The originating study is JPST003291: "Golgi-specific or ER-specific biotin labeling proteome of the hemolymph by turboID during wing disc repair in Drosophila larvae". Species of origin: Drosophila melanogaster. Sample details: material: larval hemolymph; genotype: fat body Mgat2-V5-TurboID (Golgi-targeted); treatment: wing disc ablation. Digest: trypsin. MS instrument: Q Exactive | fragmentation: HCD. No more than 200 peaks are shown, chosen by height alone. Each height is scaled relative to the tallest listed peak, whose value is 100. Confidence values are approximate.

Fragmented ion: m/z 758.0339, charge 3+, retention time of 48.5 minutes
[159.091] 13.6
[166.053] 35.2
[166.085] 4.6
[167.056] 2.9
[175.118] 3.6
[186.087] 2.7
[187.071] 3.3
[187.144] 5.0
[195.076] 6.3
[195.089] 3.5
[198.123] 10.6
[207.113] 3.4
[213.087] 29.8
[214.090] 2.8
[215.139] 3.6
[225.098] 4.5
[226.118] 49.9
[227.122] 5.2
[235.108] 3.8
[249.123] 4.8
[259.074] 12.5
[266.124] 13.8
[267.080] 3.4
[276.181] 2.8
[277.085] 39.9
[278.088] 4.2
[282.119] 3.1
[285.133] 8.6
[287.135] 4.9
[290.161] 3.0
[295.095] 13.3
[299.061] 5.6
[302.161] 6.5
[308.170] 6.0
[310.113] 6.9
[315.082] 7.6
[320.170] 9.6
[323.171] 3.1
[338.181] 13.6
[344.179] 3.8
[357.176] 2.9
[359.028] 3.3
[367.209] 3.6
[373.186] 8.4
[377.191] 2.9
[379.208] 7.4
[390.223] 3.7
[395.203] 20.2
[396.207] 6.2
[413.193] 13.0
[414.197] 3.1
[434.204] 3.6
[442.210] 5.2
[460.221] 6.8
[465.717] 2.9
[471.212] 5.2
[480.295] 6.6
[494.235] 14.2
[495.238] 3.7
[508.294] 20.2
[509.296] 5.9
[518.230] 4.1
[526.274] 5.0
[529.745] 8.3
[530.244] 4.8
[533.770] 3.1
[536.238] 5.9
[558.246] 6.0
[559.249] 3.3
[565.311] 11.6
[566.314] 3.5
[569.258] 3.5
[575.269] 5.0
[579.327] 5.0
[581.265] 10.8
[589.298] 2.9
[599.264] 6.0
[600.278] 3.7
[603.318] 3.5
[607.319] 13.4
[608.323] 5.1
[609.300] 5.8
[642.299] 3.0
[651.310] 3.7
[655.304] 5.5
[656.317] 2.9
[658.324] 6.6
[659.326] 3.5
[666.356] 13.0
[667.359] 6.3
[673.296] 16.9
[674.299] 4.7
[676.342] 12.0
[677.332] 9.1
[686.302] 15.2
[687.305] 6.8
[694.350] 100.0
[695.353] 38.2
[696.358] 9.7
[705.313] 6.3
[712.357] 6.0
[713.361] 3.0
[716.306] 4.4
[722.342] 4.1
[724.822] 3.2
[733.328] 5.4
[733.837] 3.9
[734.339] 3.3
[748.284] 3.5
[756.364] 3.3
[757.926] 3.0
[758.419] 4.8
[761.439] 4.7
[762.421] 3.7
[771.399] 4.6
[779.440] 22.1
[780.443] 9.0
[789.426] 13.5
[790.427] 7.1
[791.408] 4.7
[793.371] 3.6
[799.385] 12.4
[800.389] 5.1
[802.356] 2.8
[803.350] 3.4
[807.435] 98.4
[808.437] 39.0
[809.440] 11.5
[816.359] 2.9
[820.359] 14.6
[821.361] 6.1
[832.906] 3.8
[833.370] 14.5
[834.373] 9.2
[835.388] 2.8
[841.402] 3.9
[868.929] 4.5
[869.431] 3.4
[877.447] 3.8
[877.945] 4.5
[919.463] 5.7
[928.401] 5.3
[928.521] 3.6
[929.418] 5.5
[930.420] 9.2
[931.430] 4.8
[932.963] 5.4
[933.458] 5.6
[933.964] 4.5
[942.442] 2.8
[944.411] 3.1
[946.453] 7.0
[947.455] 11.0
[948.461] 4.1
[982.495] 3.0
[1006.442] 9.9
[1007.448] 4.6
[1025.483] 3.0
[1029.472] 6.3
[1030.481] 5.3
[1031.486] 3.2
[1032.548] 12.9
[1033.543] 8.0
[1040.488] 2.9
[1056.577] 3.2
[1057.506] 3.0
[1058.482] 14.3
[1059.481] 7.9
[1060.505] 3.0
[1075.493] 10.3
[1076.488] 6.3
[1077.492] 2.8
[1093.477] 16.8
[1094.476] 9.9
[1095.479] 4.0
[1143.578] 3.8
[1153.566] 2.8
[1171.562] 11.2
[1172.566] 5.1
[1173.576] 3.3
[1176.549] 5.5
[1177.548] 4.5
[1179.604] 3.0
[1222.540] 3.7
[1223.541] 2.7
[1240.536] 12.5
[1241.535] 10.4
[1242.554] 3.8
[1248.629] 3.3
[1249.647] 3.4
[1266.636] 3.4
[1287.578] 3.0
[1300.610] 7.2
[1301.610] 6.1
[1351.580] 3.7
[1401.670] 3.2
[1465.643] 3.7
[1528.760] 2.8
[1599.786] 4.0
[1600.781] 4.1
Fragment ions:
166.05,y1 +M(ox)
295.10,y2 +E
536.24,y4 +QI
673.30,y5 +H
820.36,y6 +F
1006.44,y7 +W
1093.48,y8 +S
1240.54,y9 +F
1465.64,y11 +PQ
733.33,y11(2+)
338.18,b3 +LSH
395.20,b4 +G
565.31,b6 +LG
694.35,b7 +E
807.44,b8 +I
1032.55,b10 +PQ
1179.60,b11 +F
1266.64,b12 +S
1599.79,b14 +WF
868.93,b15(2+) +H
932.96,b16(2+) +Q
277.09,y2-H2O
344.18,y3-CH4SO
518.23,y4-H2O
609.30,y5-CH4SO
756.36,y6-CH4SO
802.36,y6-H2O
942.44,y7-CH4SO
1029.47,y8-CH4SO
1176.55,y9-CH4SO
1222.54,y9-H2O
1351.58,y10-NH3
724.82,y11-NH3(2+)
320.17,b3-H2O
377.19,b4-H2O
676.34,b7-H2O
789.43,b8-H2O
1248.63,b12-H2O
367.21,a4
666.36,a7
779.44,a8
187.07,int GE
195.09,int HG
198.12,int PQ-CO
207.11,int FS-CO
225.10,int SH
226.12,int PQ
235.11,int FS
266.12,int HQ
282.12,int SHG
285.13,int FH
308.17,int HGL
357.18,int GLGE
373.19,int PQF
379.21,int HQI
413.19,int FHQ
460.22,int PQFS
471.21,int WFH
526.27,int FHQI
558.25,int SWFH
159.09,Imm-W
167.06,y1 M+1
227.12,int PQ M+1
278.09,y2-H2O M+1
396.21,b4 M+1
414.20,int FHQ M+1
559.25,int SWFH M+1
566.31,b6 M+1
667.36,a7 M+1
674.30,y5 M+1
695.35,b7 M+1
696.36,b7 M+2
733.84,y11(2+) M+1
734.34,y11(2+) M+2
780.44,a8 M+1
790.43,b8-H2O M+1
808.44,b8 M+1
809.44,b8 M+2
821.36,y6 M+1
869.43,b15(2+) M+1
933.46,b16(2+) M+1
933.96,b16(2+) M+2
1007.45,y7 M+1
1030.48,y8-CH4SO M+1
1031.49,y8-CH4SO M+2
1033.54,b10 M+1
1094.48,y8 M+1
1095.48,y8 M+2
1177.55,y9-CH4SO M+1
1223.54,y9-H2O M+1
1241.54,y9 M+1
1600.78,b14 M+1
Match: LSHGLGEIPQFSWFHQIEM(ox)
Est. probability: 0.99
Chemical formula: C105H150N26O29S; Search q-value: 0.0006; Source protein: Larval serum protein 1 alpha chain (Lsp1alpha, P11995); Location: 370-388; Taxon: Drosophila melanogaster; Measured neutral mass: 2271.080 Da; Termini: one end was not made by the enzyme; Order taken from the database: L1-H3, L5-G6, P9-Q10